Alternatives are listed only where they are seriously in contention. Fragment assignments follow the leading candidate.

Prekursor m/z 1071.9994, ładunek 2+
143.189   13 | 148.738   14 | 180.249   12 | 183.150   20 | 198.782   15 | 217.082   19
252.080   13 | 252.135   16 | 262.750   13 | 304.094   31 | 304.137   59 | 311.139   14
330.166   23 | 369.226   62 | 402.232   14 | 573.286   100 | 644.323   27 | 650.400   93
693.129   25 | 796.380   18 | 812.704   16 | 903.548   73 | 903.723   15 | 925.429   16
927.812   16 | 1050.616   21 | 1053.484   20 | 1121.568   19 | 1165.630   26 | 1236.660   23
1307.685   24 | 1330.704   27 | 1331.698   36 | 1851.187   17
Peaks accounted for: {"b2": 311.14, "y3": 369.23, "y6": 650.40, "y9": 903.55, "y10": 1050.62, "y11": 1165.63, "y12": 1236.66, "y13": 1307.69}
Possible sequences:
#1 YFSYDC(+57.02)AADFPGVPLAPPR | probable, 90%
Elemental formula: C100H139N23O28S; Matched intensity: 35%; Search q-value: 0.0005; Observed mass: 2141.984 Da; Order not fixed by the main ion series: Y1-F2, S3-C6, P11-V13, P14-A16, P17-R19

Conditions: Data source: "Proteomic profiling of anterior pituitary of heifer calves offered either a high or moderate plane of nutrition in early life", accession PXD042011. The sample was prepared from Bos taurus. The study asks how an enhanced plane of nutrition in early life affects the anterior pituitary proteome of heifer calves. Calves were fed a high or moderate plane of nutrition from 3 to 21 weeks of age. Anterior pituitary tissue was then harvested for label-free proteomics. The protease used was trypsin. Instrument: Q Exactive HF, HCD.